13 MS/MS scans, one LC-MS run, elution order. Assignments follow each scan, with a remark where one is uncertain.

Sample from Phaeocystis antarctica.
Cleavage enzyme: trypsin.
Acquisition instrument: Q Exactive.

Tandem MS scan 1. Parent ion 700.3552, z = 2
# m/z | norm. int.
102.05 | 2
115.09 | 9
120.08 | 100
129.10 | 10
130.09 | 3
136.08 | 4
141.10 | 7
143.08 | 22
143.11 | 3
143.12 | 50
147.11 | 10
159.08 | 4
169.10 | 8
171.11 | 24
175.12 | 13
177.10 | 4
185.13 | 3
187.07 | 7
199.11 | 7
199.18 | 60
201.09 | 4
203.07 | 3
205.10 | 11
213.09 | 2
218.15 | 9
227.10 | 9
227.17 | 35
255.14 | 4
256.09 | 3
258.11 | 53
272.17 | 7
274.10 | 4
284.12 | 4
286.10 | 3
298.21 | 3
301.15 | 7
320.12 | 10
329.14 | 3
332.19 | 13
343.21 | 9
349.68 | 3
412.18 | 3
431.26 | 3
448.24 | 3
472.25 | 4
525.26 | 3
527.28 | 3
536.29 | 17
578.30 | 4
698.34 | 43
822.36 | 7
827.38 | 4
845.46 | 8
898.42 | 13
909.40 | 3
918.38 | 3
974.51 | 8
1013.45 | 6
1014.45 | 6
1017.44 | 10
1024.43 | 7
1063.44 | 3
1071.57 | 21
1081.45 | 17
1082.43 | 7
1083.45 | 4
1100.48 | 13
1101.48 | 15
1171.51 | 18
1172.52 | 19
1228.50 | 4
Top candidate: unidentified

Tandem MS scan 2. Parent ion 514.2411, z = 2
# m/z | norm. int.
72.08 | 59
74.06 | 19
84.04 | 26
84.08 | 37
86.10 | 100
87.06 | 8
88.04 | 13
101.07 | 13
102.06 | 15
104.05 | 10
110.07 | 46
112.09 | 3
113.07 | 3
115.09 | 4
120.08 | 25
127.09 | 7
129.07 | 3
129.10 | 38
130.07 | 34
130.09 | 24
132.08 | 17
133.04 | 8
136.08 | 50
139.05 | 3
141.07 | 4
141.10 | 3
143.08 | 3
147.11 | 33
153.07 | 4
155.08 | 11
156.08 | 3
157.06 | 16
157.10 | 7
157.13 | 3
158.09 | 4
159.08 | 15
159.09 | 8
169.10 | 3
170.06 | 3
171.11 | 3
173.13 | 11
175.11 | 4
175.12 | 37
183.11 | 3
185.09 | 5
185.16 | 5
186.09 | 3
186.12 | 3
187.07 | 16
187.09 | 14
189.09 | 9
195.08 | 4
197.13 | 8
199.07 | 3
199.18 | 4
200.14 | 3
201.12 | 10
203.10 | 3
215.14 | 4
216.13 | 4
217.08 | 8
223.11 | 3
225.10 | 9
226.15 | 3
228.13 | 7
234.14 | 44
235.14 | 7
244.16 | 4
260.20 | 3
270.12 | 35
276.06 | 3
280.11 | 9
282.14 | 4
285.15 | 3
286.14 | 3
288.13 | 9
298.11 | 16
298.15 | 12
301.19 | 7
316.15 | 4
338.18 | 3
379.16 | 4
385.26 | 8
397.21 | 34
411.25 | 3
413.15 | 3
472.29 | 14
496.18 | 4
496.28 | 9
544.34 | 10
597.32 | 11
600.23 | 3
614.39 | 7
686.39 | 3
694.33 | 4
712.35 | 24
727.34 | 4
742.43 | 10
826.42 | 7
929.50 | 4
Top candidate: EWDTVYSK, 0.95
Peak annotations:
ion	m/z
Imm-V	72.08
Imm-T	74.06
Imm-E-H2O	84.04
Imm-K-NH3	84.08
Imm-D	88.04
a1	102.06
y1-H2O	129.10
y1-NH3	130.09
Imm-Y	136.08
y1	147.11
Imm-W	159.09
y2-H2O	216.13
y2	234.14
a2	288.13
internal-DTV	316.15
y3	397.21
b3-H2O	413.15
y4	496.28
y5	597.32
y6-H2O	694.33
y6	712.35

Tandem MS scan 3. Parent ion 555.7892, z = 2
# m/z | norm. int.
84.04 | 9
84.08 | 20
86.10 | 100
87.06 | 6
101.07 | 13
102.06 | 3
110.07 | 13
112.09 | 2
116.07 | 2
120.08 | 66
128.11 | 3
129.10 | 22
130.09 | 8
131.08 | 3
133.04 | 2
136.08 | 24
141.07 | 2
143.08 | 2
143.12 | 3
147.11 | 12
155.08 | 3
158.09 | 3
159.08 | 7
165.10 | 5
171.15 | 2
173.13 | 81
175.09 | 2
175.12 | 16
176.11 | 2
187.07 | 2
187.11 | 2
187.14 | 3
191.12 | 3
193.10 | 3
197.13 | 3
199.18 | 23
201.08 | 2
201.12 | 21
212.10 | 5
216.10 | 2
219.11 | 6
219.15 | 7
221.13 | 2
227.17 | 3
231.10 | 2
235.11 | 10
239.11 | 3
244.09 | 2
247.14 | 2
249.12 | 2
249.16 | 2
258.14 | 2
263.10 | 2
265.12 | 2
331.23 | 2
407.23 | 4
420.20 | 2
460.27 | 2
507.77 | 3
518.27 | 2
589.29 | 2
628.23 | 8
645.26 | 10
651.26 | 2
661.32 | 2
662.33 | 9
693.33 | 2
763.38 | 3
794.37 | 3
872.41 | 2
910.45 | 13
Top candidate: no confident match

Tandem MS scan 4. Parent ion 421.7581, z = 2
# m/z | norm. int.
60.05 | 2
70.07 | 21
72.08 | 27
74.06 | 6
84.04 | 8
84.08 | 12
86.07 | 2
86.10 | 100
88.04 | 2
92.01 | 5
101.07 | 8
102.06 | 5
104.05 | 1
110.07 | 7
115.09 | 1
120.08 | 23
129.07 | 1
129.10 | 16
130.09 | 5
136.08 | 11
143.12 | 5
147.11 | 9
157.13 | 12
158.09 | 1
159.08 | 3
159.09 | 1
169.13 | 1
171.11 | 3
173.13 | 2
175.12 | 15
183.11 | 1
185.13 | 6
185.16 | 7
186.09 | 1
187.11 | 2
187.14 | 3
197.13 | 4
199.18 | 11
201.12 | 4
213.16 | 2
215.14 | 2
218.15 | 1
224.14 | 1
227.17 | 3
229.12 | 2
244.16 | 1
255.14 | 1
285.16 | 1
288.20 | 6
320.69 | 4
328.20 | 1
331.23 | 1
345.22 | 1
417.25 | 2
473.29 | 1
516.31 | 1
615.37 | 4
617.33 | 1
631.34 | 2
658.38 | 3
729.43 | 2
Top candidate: unassigned

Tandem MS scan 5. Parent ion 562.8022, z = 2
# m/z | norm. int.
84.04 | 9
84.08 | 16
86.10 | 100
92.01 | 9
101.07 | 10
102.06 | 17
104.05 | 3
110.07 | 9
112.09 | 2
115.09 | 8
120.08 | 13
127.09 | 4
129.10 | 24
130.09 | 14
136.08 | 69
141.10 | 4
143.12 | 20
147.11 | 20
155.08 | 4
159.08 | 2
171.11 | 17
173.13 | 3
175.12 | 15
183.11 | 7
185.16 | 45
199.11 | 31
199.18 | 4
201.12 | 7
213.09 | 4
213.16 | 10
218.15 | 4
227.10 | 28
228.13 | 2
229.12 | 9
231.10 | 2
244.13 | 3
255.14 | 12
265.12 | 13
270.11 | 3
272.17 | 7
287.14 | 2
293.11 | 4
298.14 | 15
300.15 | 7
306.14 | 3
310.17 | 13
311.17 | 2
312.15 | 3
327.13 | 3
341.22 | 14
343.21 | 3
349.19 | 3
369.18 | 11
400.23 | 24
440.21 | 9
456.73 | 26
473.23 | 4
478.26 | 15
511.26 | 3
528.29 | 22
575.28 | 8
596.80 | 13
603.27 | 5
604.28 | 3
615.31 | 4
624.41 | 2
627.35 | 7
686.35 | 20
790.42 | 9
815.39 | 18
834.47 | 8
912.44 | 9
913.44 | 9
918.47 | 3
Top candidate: no reliable match

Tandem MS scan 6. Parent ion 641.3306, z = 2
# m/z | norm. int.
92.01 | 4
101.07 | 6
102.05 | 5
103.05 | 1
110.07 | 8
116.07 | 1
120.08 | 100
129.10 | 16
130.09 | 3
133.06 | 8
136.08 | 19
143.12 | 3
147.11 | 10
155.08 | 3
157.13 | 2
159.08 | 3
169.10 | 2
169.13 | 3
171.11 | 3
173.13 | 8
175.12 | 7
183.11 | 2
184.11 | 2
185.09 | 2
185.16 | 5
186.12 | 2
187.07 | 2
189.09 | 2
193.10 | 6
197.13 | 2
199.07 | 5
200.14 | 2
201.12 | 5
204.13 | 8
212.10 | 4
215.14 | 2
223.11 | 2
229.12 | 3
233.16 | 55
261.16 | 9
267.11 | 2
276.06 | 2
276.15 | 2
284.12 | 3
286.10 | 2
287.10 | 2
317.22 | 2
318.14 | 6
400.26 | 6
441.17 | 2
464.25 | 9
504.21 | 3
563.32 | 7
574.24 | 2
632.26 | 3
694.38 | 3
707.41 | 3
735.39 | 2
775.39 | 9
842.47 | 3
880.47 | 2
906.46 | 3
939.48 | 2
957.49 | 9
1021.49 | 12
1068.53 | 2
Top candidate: unknown

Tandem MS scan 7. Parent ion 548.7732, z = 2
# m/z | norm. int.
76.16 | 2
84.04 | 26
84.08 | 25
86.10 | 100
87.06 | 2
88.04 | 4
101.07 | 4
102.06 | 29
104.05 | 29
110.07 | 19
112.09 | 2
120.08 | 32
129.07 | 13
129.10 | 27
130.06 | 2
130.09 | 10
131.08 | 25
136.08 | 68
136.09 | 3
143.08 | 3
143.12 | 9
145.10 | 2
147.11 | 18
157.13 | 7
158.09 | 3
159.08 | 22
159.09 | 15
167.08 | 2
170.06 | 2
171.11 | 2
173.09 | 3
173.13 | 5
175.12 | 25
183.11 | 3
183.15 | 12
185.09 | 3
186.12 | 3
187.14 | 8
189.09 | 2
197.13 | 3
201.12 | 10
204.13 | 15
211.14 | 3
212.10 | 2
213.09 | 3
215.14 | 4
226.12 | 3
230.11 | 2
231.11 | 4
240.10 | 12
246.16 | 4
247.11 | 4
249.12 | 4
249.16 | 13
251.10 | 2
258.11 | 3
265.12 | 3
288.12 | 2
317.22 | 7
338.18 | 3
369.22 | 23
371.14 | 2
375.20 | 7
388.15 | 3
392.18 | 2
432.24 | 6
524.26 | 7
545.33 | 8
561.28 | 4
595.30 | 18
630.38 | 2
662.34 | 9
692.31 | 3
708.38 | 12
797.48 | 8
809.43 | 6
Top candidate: none found

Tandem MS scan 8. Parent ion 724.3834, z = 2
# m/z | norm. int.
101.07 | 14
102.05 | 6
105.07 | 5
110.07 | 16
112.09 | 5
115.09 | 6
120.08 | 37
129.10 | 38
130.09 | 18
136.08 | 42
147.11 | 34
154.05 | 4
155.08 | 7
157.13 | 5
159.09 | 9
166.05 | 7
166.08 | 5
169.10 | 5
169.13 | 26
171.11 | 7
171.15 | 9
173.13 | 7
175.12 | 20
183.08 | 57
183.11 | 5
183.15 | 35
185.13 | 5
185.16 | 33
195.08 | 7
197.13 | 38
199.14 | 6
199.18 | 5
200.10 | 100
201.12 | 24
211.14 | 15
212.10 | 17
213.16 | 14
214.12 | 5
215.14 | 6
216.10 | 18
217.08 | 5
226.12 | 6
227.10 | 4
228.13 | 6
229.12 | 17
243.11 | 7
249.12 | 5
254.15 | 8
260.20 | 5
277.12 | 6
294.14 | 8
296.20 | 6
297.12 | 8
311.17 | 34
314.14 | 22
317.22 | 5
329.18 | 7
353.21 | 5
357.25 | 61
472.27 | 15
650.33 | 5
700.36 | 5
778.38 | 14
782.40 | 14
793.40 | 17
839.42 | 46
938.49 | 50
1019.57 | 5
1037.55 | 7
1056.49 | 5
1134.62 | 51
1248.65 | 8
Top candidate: no reliable match

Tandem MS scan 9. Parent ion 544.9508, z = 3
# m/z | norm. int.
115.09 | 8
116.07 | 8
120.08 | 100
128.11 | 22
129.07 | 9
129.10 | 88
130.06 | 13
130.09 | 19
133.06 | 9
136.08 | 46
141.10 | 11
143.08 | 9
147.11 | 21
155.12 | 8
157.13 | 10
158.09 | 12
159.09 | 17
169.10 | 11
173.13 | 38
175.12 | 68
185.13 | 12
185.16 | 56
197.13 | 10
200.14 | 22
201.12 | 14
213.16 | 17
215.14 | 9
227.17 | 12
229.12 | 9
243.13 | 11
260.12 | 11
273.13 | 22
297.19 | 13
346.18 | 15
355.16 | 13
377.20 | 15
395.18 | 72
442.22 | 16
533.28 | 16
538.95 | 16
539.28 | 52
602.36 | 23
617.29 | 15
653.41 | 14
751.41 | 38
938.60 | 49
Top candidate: unidentified

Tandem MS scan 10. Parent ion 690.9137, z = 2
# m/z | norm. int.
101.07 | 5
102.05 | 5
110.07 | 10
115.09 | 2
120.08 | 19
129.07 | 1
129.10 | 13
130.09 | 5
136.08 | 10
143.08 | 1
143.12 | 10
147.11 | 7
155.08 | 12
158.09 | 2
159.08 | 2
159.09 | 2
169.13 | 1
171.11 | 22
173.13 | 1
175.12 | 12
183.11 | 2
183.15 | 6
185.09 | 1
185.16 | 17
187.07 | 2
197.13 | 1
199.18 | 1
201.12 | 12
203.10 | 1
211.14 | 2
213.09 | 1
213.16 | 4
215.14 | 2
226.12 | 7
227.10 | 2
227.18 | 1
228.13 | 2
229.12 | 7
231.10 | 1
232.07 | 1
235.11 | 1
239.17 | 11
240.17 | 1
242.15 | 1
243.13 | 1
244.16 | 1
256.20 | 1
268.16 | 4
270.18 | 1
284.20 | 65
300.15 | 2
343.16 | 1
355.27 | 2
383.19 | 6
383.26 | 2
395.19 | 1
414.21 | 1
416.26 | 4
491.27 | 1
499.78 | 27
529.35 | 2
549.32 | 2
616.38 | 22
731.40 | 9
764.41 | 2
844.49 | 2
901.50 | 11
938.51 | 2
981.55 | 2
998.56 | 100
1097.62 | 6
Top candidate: not identified

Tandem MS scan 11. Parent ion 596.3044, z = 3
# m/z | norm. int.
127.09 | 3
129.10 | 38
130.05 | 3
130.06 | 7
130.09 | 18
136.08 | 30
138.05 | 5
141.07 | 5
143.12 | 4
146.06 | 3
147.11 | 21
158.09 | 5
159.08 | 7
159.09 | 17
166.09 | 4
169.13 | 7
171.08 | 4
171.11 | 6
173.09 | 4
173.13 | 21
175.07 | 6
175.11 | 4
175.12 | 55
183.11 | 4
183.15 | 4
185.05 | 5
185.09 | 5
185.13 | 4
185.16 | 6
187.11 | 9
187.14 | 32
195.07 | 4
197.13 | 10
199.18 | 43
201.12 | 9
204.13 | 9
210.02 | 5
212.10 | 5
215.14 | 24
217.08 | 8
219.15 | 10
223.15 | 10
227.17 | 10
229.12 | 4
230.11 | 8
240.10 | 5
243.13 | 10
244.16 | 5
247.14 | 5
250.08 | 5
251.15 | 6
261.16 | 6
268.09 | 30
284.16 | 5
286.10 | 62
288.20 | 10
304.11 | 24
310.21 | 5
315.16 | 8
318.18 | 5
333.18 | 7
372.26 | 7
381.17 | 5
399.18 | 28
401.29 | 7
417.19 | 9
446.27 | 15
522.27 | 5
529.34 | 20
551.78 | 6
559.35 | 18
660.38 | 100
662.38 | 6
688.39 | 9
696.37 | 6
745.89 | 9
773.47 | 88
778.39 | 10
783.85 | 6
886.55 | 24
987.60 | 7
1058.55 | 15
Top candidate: unidentified

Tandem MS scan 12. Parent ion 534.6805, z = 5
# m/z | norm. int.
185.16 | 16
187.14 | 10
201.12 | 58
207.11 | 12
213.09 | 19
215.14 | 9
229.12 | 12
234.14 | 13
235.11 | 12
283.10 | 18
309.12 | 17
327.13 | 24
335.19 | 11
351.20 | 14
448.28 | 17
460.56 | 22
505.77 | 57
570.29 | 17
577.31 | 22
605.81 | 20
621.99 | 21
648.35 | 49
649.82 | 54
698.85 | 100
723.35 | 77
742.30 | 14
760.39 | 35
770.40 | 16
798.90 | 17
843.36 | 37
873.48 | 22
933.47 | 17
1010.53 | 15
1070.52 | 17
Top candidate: ETNYGLKPAVTVWAEHLNDEVKR, 0.90
Peak annotations:
ion	m/z
b2-H2O	213.09
b3-H2O	327.13
y8++	505.77
y9++	570.29
y10++	605.81
y16+++	621.99
y11++	698.85
y6	760.39
y13++	798.90
y7	873.48
y8	1010.53

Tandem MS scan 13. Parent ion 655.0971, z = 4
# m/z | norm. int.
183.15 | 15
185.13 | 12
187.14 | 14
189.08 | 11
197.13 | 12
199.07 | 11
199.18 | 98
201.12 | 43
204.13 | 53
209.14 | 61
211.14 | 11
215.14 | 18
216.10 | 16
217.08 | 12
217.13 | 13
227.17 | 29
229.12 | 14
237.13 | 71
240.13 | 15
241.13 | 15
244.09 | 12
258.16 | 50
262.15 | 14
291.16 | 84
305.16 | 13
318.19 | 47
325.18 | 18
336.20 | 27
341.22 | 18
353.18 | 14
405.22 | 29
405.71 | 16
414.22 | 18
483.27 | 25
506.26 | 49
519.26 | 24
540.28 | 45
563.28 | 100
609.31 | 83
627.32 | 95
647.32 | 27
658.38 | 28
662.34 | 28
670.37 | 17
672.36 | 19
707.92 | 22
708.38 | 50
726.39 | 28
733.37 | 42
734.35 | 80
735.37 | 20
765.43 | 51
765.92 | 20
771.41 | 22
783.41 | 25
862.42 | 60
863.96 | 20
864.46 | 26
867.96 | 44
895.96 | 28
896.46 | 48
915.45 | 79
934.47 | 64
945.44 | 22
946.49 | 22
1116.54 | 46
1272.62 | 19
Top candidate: no confident match